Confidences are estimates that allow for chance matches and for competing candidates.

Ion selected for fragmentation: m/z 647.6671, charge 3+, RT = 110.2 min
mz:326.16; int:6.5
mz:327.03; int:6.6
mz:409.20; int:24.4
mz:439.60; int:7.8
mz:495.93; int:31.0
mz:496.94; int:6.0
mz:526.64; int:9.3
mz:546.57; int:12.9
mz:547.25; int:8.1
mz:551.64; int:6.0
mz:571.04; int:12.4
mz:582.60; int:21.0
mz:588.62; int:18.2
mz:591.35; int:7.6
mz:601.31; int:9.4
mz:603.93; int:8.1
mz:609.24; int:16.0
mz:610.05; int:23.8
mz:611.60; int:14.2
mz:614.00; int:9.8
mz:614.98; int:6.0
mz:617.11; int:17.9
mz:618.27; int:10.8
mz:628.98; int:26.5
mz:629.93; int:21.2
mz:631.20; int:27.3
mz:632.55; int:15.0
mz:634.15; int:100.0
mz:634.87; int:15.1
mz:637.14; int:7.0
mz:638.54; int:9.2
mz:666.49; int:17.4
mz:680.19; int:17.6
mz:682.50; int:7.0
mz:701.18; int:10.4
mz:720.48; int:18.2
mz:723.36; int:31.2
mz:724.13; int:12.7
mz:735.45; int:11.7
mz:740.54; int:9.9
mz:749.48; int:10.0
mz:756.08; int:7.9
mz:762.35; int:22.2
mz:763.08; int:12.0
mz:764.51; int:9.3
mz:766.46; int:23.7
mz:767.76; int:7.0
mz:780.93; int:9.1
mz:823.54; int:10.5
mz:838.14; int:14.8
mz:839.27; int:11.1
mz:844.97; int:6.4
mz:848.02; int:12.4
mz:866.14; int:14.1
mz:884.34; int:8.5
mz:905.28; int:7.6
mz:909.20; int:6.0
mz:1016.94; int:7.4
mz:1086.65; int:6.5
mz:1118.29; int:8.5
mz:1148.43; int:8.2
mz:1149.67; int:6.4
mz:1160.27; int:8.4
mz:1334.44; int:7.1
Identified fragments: b14++ = 723.36 | y4+ = 495.93 | b12++ or b6-H2O+ = 631.20 | y3+ = 409.20 | b7+ = 762.35 | y6+ = 680.19 | y5+ = 609.24 | y16++ = 848.02 | b17++ = 884.34 | b11+ = 1148.43 | y10++ = 547.25 | y5-H2O+ = 591.35 | y13++ = 682.50 | y4+ 13C = 496.94
Ranking:
- MDLMSALSLGELALSFSR: confident, 99%
Modified residues: none | Elemental formula: C84H141N21O27S2 | Precursor error: +2.4 ppm | Explained intensity: 25% | Order not shown by the fragments: M1-D2, L3-S5, A6-L7, L9-E11, F16-S17

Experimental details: Enzyme: trypsin. Note that fragmentation was by CID. Fragments were measured at unit resolution, so match them within 0.5 m/z.